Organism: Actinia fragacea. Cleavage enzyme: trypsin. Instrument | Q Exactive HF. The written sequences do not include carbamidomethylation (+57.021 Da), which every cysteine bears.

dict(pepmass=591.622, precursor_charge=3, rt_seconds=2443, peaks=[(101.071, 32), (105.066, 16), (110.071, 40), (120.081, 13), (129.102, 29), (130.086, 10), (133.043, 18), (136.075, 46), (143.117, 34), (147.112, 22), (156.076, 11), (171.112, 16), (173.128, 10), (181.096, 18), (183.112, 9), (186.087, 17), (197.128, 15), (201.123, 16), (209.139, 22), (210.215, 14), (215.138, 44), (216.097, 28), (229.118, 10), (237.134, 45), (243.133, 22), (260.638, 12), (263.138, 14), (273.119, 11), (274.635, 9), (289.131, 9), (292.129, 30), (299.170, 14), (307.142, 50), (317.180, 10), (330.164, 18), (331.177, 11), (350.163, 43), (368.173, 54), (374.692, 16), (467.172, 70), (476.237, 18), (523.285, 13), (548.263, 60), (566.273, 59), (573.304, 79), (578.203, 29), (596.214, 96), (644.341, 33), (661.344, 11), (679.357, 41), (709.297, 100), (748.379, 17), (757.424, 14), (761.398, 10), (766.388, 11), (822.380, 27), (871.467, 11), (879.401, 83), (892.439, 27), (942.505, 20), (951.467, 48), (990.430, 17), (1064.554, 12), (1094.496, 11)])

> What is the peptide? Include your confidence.
HVMPTLSQGLIECCK
Conf.: 99%

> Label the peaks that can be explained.
101.071  Q immonium
110.071  H immonium
129.102  y1-H2O
130.086  y1-NH3
133.043  C(cam) immonium
143.117  GL-CO internal
147.112  y1
171.112  GL internal
173.128  LS-CO internal
183.112  LS-H2O internal
186.087  QG internal
197.128  TL-H2O internal
201.123  LS internal
209.139  a2
215.138  TL internal
216.097  SQ internal
237.134  b2
243.133  IE internal
273.119  SQG internal
274.635  b5-H2O++
289.131  y2-H2O
299.170  QGL internal
307.142  y2
331.177  b6-H2O++
350.163  b3-H2O
368.173  b3
374.692  b7-H2O++
467.172  y3
476.237  b9++
548.263  b5-H2O
566.273  b5
578.203  y4-H2O
596.214  y4
661.344  b6-H2O
679.357  b6
709.297  y5
748.379  b7-H2O
766.388  b7
822.380  y6
879.401  y7
951.467  b9
990.430  y8-NH3
1064.554  b10
1094.496  y9

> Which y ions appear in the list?
y1, y2, y3, y4, y5, y6, y7 and y9.

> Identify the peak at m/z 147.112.
m/z 147.112 represents y1, namely the last residue (K), charge 1+.

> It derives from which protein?
Adenylate kinase 7-like (LOC116302742, A0A6P8IMA0, Actinia tenebrosa), residues 670 to 684.

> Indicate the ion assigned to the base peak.
Assignment for m/z 709.297: y5, i.e. the last 5 residues (IECCK), charge 1+.